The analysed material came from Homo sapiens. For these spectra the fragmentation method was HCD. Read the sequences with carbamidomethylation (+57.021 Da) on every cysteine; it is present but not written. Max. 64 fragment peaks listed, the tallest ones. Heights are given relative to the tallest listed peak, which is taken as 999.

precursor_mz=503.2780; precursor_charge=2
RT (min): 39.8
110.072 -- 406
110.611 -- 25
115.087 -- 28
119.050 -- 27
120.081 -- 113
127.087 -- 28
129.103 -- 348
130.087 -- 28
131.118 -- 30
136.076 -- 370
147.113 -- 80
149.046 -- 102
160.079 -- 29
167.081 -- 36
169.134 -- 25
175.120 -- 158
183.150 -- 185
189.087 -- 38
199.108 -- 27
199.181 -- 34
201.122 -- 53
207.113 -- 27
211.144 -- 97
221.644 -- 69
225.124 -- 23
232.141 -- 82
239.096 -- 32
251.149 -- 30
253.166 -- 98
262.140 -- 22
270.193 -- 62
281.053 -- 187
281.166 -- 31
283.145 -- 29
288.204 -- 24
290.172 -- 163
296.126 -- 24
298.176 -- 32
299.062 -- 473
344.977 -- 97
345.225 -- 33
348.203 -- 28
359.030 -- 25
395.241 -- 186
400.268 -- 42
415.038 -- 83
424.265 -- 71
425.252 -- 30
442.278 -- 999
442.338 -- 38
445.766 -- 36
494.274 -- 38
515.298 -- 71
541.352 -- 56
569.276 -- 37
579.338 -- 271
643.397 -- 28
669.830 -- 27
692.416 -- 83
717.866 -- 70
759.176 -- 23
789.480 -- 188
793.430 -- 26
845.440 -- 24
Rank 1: DTPLHPLGR
Chance of being right: 0.99
Alternative assignments: none in contention
PTMs: none | Chemical formula: C44H72N14O13 | Backbone bonds with an ion: 8 of 8 | Protein match: Alsin (ALS2, Q96Q42) | Measured neutral mass: 1004.541 Da | Order not fixed by the main ion series: none
Explained peaks: 110.072 immonium H | 175.120 y1 | 183.150 internal PL-CO | 189.087 a2 | 199.108 internal TP | 211.144 internal PL | 221.644 y4++ | 232.141 y2 | 251.149 internal LH | 290.172 y5++ | 296.126 b3-H2O | 345.225 y3 | 348.203 internal PLH | 395.241 y7++ | 424.265 y4-H2O | 425.252 y4-NH3 | 442.278 y4 | 445.766 y8++ | 494.274 precursor-H2O++ | 579.338 y5 | 692.416 y6 | 789.480 y7